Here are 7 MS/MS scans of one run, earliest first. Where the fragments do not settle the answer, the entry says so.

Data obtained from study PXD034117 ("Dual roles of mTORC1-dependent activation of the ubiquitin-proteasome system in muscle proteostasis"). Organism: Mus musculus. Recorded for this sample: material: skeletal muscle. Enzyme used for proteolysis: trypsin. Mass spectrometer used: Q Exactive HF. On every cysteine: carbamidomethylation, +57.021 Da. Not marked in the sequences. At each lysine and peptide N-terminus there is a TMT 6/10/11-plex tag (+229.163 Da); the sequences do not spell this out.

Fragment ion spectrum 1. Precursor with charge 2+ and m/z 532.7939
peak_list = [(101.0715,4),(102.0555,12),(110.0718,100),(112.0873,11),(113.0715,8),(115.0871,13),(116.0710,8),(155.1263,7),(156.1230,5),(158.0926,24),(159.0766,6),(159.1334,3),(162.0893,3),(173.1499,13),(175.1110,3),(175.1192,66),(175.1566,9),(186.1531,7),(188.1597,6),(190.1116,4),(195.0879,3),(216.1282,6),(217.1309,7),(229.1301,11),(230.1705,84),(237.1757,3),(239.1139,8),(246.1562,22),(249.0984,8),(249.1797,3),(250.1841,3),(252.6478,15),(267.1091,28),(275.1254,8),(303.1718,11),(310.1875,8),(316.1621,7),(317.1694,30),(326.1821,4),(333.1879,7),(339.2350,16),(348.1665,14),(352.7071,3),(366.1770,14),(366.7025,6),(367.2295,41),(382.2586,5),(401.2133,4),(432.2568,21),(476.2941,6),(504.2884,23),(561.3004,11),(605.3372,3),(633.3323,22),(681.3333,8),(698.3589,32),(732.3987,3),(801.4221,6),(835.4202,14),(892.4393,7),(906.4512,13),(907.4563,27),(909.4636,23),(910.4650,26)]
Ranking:
- HHEVSAR	confident
Chemical formula: C42[13C]4H74N15[15N]O13
Peak annotations: 175.1192 is y1+, 246.1562 is y2+, 333.1879 is y3+, 432.2568 is y4+, 561.3004 is y5+, 698.3589 is y6+, 367.2295 is b1+, 504.2884 is b2+, 633.3323 is b3+, 732.3987 is b4+, 366.7025 is b4++, 158.0926 is y1-NH3+, 229.1301 is y2-NH3+, 316.1621 is y3-NH3+, 681.3333 is y6-NH3+, 801.4221 is b5-H2O+, 401.2133 is b5-H2O++, 339.2350 is a1+, 476.2941 is a2+, 605.3372 is a3+, 159.0766 is internal SA, 239.1139 is internal HE-CO, 249.0984 is internal HE-H2O, 267.1091 is internal HE, 348.1665 is internal HEV-H2O, 366.1770 is internal HEV, 102.0555 is immonium E, 110.0718 is immonium H, 112.0873 is immonium R-NH3, 230.1705 is cleaved tag

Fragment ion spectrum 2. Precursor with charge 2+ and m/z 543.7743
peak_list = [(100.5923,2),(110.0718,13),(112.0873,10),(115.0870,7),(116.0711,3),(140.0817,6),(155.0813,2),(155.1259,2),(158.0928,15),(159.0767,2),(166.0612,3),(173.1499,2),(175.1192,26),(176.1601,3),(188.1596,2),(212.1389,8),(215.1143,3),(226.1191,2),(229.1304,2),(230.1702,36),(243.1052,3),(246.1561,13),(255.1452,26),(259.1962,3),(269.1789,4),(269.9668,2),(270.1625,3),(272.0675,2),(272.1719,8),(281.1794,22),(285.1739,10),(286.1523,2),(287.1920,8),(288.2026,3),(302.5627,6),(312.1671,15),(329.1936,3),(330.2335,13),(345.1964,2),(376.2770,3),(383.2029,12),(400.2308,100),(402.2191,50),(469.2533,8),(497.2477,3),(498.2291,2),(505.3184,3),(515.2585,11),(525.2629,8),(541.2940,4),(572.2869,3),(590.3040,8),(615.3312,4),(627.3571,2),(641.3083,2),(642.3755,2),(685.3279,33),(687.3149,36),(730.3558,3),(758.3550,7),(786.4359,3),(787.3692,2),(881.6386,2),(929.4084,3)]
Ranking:
- GDP(+15.99)GDAGPR	likely
Peak annotations: 175.1192 is y1+, 272.1719 is y2+, 329.1936 is y3+, 400.2308 is y4+, 685.3279 is y7+, 287.1920 is b1+, 402.2191 is b2+, 572.2869 is b4+, 687.3149 is b5+, 758.3550 is b6+, 158.0928 is y1-NH3+, 255.1452 is y2-NH3+, 312.1671 is y3-NH3+, 383.2029 is y4-NH3+, 498.2291 is y5-NH3+, 259.1962 is a1+, 730.3558 is a6+, 155.0813 is internal GP, 226.1191 is internal AGP, 112.0873 is immonium R-NH3, 230.1702 is cleaved tag

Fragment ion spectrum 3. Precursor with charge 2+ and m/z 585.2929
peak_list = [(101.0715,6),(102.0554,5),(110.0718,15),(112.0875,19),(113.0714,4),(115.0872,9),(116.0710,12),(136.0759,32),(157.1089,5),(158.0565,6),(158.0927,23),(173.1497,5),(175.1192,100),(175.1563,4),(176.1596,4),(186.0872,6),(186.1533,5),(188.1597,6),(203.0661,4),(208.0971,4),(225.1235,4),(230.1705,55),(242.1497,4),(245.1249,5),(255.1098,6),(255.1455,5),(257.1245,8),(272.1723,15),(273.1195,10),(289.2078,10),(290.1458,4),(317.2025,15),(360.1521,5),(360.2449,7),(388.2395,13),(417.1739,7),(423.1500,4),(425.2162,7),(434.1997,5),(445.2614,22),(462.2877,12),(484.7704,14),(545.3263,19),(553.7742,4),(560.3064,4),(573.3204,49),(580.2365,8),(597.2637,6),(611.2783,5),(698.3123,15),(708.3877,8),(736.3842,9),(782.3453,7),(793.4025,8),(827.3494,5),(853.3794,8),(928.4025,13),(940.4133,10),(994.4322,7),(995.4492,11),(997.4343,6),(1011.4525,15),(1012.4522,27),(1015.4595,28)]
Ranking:
- SAGQYGSDR	confident
Chemical formula: C45[13C]4H77N14[15N]O18
Peak annotations: 175.1192 is y1+, 290.1458 is y2+, 434.1997 is y4+, 597.2637 is y5+, 782.3453 is y7+, 853.3794 is y8+, 317.2025 is b1+, 388.2395 is b2+, 445.2614 is b3+, 573.3204 is b4+, 736.3842 is b5+, 793.4025 is b6+, 157.1089 is y1-H2O+, 158.0927 is y1-NH3+, 273.1195 is y2-NH3+, 360.1521 is y3-NH3+, 417.1739 is y4-NH3+, 580.2365 is y5-NH3+, 289.2078 is a1+, 360.2449 is a2+, 545.3263 is a4+, 708.3877 is a5+, 186.0872 is internal GQ, 203.0661 is internal SD, 257.1245 is internal AGQ, 423.1500 is internal YGSD, 101.0715 is immonium Q, 112.0875 is immonium R-NH3, 136.0759 is immonium Y, 230.1705 is cleaved tag

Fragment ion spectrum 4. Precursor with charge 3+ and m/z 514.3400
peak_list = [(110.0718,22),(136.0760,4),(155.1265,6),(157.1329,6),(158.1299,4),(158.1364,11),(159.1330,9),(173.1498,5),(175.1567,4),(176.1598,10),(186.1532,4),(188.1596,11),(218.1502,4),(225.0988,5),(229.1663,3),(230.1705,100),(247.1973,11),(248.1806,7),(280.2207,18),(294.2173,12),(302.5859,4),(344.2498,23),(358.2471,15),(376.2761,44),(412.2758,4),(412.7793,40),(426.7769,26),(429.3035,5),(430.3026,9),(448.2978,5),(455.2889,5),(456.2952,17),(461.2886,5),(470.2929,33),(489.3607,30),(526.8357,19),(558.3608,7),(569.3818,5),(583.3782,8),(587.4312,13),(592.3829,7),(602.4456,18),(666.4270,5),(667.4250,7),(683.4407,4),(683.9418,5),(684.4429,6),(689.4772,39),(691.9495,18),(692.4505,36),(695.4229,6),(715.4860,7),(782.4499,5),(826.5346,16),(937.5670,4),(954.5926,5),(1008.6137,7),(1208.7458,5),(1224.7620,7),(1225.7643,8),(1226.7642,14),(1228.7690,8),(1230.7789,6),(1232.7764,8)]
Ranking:
- KQHSLLK	likely
Peak annotations: 376.2761 is y1+, 489.3607 is y2+, 602.4456 is y3+, 689.4772 is y4+, 826.5346 is y5+, 954.5926 is y6+, 587.4312 is b1+, 294.2173 is b1++, 715.4860 is b2+, 358.2471 is b2++, 426.7769 is b3++, 470.2929 is b4++, 526.8357 is b5++, 583.3782 is b6++, 937.5670 is y6-NH3+, 461.2886 is b4-H2O++, 110.0718 is immonium H, 230.1705 is cleaved tag

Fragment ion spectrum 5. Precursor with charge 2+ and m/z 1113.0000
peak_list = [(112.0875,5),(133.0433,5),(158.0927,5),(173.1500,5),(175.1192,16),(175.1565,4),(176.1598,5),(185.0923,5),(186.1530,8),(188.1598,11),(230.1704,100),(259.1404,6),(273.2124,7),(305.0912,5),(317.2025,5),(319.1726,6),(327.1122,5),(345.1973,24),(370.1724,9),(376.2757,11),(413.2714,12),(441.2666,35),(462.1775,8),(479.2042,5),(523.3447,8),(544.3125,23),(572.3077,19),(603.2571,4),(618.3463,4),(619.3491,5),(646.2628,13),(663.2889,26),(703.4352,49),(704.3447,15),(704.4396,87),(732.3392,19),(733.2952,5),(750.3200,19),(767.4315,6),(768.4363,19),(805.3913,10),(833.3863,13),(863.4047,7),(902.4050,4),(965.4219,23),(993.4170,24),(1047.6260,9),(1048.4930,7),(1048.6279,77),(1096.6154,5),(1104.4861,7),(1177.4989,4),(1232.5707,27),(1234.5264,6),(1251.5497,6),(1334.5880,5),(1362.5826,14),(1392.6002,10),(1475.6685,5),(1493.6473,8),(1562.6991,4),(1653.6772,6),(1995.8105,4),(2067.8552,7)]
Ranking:
- PNMCTCPSGQISPSCGSR	confident
Chemical formula: C84[13C]4H146N27[15N]O31S4
Peak annotations: 175.1192 is y1+, 319.1726 is y3+, 479.2042 is y4+, 663.2889 is y6+, 750.3200 is y7+, 863.4047 is y8+, 1048.4930 is y10+, 1232.5707 is y12+, 1392.6002 is y13+, 1493.6473 is y14+, 1653.6772 is y15+, 441.2666 is b2+, 572.3077 is b3+, 732.3392 is b4+, 833.3863 is b5+, 993.4170 is b6+, 1177.4989 is b8+, 1234.5264 is b9+, 1362.5826 is b10+, 1475.6685 is b11+, 1562.6991 is b12+, 158.0927 is y1-NH3+, 462.1775 is y4-NH3+, 646.2628 is y6-NH3+, 733.2952 is y7-NH3+, 413.2714 is a2+, 544.3125 is a3+, 704.3447 is a4+, 805.3913 is a5+, 965.4219 is a6+, 1334.5880 is a10+, 1104.4861 is p-NH3++, 305.0912 is internal SCG, 370.1724 is internal PSGQ, 112.0875 is immonium R-NH3, 133.0433 is immonium C(cam), 230.1704 is cleaved tag

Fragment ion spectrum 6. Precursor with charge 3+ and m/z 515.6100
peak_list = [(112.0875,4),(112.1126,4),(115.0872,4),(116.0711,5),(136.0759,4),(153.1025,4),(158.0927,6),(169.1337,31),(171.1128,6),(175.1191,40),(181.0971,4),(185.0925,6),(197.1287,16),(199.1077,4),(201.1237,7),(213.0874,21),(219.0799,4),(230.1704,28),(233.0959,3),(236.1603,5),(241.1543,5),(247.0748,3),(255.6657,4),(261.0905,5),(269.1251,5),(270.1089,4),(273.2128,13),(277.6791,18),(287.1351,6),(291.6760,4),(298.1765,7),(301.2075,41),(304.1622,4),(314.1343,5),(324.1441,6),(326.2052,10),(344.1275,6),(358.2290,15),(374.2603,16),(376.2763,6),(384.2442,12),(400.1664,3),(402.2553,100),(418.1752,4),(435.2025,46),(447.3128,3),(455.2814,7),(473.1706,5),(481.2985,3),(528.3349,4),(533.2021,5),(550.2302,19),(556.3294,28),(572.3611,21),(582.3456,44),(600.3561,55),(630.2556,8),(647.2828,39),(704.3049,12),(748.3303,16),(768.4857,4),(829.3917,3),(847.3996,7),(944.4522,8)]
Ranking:
- ATPTPVTPDMER picked at isotope +1	confident
Chemical formula: C63[13C]4H111N16[15N]O22S
Peak annotations: 175.1191 is y1+, 304.1622 is y2+, 435.2025 is y3+, 550.2302 is y4+, 647.2828 is y5+, 324.1441 is y5++, 748.3303 is y6+, 847.3996 is y7+, 944.4522 is y8+, 301.2075 is b1+, 402.2553 is b2+, 600.3561 is b4+, 158.0927 is y1-NH3+, 287.1351 is y2-NH3+, 418.1752 is y3-NH3+, 533.2021 is y4-NH3+, 630.2556 is y5-NH3+, 829.3917 is y7-H2O+, 384.2442 is b2-H2O+, 481.2985 is b3-H2O+, 582.3456 is b4-H2O+, 273.2128 is a1+, 374.2603 is a2+, 572.3611 is a4+, 169.1337 is internal PV-CO, 171.1128 is internal TP-CO, 181.0971 is internal TP-H2O, 185.0925 is internal PD-CO, 197.1287 is internal PV, 199.1077 is internal TP, 201.1237 is internal VT, 213.0874 is internal PD, 219.0799 is internal DM-CO, 233.0959 is internal ME-CO, 247.0748 is internal DM, 261.0905 is internal ME, 298.1765 is internal TPV, 314.1343 is internal TPD, 344.1275 is internal PDM, 473.1706 is internal PDME, 112.0875 is immonium R-NH3, 230.1704 is cleaved tag

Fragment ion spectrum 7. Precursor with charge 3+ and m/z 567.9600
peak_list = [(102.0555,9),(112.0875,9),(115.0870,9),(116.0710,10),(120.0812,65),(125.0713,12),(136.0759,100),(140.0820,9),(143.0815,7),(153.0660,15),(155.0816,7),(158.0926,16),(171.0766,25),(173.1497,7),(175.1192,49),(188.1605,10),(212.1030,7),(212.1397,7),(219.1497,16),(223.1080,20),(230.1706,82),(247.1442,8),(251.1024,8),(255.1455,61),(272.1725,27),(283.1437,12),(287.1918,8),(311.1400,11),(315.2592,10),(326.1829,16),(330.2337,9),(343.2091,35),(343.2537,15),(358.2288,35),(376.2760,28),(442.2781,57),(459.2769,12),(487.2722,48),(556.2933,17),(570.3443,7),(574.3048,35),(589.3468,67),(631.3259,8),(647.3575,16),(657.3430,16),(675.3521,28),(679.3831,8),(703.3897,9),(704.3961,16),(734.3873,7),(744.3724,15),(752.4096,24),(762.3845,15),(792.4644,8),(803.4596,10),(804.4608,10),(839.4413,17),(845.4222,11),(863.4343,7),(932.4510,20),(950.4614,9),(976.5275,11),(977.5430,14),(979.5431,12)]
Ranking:
- QESTSTSYFVAPR	confident
Chemical formula: C72[13C]4H117N18[15N]O25
Peak annotations: 175.1192 is y1+, 272.1725 is y2+, 343.2091 is y3+, 442.2781 is y4+, 589.3468 is y5+, 752.4096 is y6+, 839.4413 is y7+, 358.2288 is b1+, 487.2722 is b2+, 574.3048 is b3+, 675.3521 is b4+, 762.3845 is b5+, 863.4343 is b6+, 950.4614 is b7+, 158.0926 is y1-NH3+, 255.1455 is y2-NH3+, 326.1829 is y3-NH3+, 556.2933 is b3-H2O+, 657.3430 is b4-H2O+, 744.3724 is b5-H2O+, 845.4222 is b6-H2O+, 932.4510 is b7-H2O+, 330.2337 is a1+, 459.2769 is a2+, 647.3575 is a4+, 734.3873 is a5+, 219.1497 is internal FV-CO, 223.1080 is internal SY-CO, 247.1442 is internal FV, 251.1024 is internal SY, 283.1437 is internal YF-CO, 311.1400 is internal YF, 102.0555 is immonium E, 112.0875 is immonium R-NH3, 120.0812 is immonium F, 136.0759 is immonium Y, 230.1706 is cleaved tag